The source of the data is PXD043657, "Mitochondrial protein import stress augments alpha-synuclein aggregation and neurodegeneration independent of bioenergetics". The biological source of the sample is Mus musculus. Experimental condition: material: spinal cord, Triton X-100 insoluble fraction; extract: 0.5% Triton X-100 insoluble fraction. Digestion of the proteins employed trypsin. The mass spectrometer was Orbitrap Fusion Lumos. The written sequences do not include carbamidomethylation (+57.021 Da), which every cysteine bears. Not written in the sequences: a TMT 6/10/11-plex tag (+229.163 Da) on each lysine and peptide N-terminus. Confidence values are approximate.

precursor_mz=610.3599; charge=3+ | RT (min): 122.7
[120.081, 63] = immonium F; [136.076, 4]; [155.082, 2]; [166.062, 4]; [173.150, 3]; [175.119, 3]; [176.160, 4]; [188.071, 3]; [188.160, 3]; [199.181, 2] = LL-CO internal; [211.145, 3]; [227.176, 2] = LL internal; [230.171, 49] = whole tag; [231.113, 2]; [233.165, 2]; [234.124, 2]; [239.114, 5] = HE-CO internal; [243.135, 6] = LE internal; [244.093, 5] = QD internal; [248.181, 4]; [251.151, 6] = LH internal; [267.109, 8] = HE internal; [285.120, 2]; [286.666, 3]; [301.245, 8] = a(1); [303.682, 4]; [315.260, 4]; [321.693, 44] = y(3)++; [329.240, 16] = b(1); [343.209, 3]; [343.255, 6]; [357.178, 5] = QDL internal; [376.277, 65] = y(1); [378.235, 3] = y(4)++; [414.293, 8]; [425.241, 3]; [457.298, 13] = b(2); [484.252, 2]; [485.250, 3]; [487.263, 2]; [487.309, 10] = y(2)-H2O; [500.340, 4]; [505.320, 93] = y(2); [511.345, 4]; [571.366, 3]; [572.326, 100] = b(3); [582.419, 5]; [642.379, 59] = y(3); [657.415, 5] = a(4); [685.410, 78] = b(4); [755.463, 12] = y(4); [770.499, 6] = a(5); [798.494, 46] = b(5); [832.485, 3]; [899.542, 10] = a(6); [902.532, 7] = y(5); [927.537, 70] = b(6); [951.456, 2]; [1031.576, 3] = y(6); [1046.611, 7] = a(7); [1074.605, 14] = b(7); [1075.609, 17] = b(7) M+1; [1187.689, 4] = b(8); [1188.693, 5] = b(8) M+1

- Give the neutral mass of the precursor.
  M = (m/z − 1.00728) × 3 = 1828.058 Da.

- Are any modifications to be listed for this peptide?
  The answer is no.

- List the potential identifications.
  VQDLLEFLHEK, probability 0.99